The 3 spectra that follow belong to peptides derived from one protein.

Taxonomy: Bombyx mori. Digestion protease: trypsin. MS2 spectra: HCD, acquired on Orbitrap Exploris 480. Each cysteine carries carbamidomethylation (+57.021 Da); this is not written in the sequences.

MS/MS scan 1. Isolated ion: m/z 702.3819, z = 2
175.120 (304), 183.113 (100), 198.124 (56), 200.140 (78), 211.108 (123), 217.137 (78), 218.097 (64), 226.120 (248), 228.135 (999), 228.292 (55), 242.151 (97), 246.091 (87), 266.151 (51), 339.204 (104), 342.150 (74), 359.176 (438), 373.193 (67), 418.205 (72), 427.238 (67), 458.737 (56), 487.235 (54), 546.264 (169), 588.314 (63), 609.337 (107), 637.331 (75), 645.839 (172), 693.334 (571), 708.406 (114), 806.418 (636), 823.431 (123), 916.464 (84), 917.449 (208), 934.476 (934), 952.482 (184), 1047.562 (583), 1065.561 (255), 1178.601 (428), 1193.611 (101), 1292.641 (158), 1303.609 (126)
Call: IPQLEDVSSFLR
Conf.: firm, 99%
Competing matches: -
Ion assignments: 175.120 y1; 198.124 int. PQ-CO; 226.120 int. PQ; 242.151 int. QL; 339.204 b3; 588.314 y10-H2O^2+; 609.337 y5; 637.331 y11-NH3^2+; 645.839 y11^2+; 708.406 y6; 823.431 y7; 952.482 y8; 1065.561 y9; 1193.611 y10
Probable second peptide in the scan: INMLQLFQQDR (2+, m/z 703.37): 228.135 b2; 359.176 b3; 418.205 y3; 546.264 y4; 693.334 y5; 806.418 y6; 934.476 y7; 1047.562 y8; 1178.601 y9; 1292.641 y10

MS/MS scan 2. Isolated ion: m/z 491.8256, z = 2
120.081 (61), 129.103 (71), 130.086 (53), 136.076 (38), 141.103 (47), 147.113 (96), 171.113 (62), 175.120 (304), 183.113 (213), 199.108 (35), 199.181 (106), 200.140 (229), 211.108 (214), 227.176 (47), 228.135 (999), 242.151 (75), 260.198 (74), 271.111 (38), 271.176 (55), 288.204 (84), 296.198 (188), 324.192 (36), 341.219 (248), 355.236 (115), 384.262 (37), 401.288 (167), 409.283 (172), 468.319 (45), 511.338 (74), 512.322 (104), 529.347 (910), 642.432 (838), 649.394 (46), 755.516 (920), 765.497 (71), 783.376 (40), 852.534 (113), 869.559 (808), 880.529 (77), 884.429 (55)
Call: INLIQLIR
Conf.: firm, 99%
Competing matches: -
Ion assignments: 175.120 y1; 199.181 int. LI-CO; 200.140 a2; 211.108 b2-NH3; 227.176 int. LI; 228.135 b2; 242.151 int. IQ; 271.176 y2-NH3; 288.204 y2; 324.192 b3-NH3; 341.219 b3; 355.236 int. LIQ; 384.262 y3-NH3; 401.288 y3; 468.319 int. LIQL; 511.338 y4-H2O; 512.322 y4-NH3; 529.347 y4; 642.432 y5; 755.516 y6; 852.534 y7-NH3; 869.559 y7

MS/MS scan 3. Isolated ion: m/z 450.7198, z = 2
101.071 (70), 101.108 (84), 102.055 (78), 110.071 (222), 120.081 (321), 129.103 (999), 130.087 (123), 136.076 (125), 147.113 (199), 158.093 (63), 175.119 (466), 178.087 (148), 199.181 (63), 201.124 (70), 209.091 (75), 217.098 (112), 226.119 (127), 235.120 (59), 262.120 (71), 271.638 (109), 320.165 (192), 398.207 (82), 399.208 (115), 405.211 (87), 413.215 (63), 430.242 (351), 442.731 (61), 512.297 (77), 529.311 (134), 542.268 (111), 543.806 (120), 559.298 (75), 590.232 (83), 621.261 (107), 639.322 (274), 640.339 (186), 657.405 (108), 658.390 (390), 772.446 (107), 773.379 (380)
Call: FNPHTER
Conf.: good, 95%
Competing matches: -
Ion assignments: 102.055 imm E; 110.071 imm H; 120.081 imm F; 158.093 y1-NH3; 175.119 y1; 262.120 b2; 271.638 y4^2+; 320.165 y5^2+; 405.211 y3; 542.268 y4; 639.322 y5

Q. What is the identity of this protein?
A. Tyrosine hydroxylase (TH, B7XAK2).

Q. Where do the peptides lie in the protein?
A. INLIQLIR (192-199), IPQLEDVSSFLR (328-339), FNPHTER (518-524).

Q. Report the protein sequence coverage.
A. 27 of 561 residues, which is 5%.